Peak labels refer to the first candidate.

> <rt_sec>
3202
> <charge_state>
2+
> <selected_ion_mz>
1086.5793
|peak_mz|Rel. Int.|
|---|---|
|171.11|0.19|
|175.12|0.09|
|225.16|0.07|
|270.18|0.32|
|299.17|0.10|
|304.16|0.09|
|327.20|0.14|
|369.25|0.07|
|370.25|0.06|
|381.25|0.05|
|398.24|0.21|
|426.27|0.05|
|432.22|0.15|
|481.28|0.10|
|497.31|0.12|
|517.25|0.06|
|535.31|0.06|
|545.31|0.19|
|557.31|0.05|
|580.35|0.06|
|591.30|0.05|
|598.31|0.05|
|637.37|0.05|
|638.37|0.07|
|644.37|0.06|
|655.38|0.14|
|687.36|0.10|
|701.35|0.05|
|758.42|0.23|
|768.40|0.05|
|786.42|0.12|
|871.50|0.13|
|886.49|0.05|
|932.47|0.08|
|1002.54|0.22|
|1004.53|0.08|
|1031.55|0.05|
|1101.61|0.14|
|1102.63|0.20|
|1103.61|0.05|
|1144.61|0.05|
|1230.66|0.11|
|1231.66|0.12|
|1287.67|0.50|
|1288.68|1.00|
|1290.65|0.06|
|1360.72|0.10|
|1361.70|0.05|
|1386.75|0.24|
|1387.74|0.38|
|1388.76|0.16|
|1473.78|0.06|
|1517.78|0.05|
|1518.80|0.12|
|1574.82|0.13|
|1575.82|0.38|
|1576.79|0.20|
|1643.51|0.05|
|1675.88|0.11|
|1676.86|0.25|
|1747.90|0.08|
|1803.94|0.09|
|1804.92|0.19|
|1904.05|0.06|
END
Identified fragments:
- 1287.67: y11
- 270.18: b3
- 1386.75: y12
- 758.42: y6
- 1002.54: y8
- 545.31: y4
- 171.11: b2
- 432.22: y3
- 655.38: b8
- 327.20: LNV internal
- 1101.61: y9
- 871.50: y7
- 1574.82: y14
- 1231.66: y10 M+1
- 786.42: b9
- 497.31: b6
- 1230.66: y10
- 175.12: y1
- 304.16: y2
- 369.25: b4
- 644.37: y5
- 580.35: b7-H2O
- 426.27: b5
- 637.37: b8-H2O
- 768.40: b9-H2O
- 1517.78: y13
Possible sequences:
#1 VAVVGATGMVGEVMLNVLQER (99%)
Mods: none
Formula: C93H162N26O29S2
Mass error: -0.1 ppm
Cleavages seen: 19 of 20
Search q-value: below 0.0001
Protein's organism: Cellulophaga lytica
Precursor neutral mass: 2171.144 Da

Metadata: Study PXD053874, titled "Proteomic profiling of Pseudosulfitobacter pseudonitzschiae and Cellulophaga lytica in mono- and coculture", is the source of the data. Species listed for the study: Cellulophaga lytica and Pseudosulfitobacter pseudonitzschiae. Sample details: material: cells from agar colonies; medium: RMAR agar (1.2% agar). Protein digestion was performed with trypsin. For these measurements the instrument was Orbitrap Exploris 480 and fragmentation was done by HCD.